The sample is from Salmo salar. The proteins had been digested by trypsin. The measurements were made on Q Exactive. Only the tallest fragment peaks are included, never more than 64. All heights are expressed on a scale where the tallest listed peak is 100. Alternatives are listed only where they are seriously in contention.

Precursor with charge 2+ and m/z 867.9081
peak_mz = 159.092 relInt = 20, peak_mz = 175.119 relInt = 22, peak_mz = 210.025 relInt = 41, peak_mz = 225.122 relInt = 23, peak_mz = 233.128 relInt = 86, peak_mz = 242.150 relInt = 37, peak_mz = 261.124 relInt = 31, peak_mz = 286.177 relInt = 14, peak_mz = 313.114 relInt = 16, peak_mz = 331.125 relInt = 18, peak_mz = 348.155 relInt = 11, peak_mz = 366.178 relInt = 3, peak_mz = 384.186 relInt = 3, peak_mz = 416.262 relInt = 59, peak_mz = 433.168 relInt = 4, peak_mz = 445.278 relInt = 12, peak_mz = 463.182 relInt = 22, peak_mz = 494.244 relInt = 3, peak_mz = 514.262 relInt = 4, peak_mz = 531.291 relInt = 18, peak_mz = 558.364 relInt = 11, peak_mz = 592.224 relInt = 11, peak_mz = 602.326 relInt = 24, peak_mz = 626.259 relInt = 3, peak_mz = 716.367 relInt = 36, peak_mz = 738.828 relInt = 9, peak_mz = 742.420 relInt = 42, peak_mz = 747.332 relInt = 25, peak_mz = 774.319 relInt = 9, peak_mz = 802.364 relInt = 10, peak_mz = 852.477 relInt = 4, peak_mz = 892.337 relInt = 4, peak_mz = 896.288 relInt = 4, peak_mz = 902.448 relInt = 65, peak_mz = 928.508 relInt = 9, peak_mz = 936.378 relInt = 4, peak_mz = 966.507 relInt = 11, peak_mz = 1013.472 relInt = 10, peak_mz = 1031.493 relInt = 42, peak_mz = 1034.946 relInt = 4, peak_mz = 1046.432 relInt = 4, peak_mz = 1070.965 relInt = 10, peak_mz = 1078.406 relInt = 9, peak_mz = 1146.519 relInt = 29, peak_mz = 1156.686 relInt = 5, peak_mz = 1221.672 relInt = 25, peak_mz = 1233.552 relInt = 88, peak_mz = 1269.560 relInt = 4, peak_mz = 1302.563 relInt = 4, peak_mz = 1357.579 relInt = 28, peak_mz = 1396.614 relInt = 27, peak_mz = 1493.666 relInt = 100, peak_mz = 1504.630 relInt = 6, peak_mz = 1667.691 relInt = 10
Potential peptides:
1. LQPYSDEWNADIQR (confidence 99%)
PTMs: none; Explained intensity: 71%; Bonds covered: 11 of 13; From protein: Apolipoprotein A-IV (APOA4, B5XCQ3); Residues: 118-131
Peak annotations: 1493.666 (y12) | 1233.552 (y10) | 233.128 (internal PY-CO) | 902.448 (y7) | 416.262 (y3) | 1031.493 (y8) | 242.150 (b2) | 716.367 (y6) | 261.124 (internal PY) | 1146.519 (y9) | 1396.614 (y11) | 747.332 (y12++) | 602.326 (y5) | 225.122 (b2-NH3) | 463.182 (internal PYSD) | 175.119 (y1) | 159.092 (immonium W) | 531.291 (y4) | 348.155 (internal PYS) | 592.224 (internal PYSDE) | 1013.472 (y8-H2O) | 802.364 (y13-H2O++) | 738.828 (y12-NH3++) | 514.262 (y4-NH3)